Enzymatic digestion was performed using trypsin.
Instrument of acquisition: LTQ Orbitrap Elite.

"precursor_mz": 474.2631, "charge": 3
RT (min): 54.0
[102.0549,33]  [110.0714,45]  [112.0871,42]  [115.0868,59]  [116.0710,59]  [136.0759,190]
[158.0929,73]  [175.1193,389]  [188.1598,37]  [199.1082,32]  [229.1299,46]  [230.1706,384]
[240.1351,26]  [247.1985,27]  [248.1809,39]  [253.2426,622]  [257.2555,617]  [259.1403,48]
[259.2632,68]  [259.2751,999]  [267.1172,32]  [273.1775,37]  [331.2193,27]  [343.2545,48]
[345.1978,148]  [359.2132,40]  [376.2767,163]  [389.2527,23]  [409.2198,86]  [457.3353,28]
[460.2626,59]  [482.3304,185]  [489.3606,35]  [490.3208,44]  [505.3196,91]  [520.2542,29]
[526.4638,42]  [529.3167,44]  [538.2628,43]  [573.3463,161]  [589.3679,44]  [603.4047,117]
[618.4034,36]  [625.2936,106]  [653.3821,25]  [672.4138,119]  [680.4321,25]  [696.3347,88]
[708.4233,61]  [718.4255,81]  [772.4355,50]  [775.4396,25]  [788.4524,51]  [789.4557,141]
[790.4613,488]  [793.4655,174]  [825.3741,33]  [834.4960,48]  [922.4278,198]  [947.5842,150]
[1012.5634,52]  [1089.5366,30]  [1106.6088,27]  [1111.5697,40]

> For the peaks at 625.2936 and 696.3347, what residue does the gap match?
The spacing of 71.0411 matches alanine (A), whose residue mass is 71.0371.

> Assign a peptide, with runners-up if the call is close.
[TMT6plex]-IRPEASEYAR (secure, 99%)

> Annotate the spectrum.
175.1193 (y(1)), 230.1706 (whole tag), 922.4278 (y(8)), 136.0759 (imm(Y)), 482.3304 (b(2)-NH3), 625.2936 (y(5)), 696.3347 (y(6)), 409.2198 (y(3)), 158.0929 (y(1)-NH3), 708.4233 (b(4)-NH3), 1012.5634 (b(7)), 343.2545 (b(1)), 229.1299 (y(2)-NH3), 538.2628 (y(4)), 112.0871 (imm(R-NH3)), 825.3741 (y(7)), 102.0549 (imm(E)), 520.2542 (y(4)-H2O)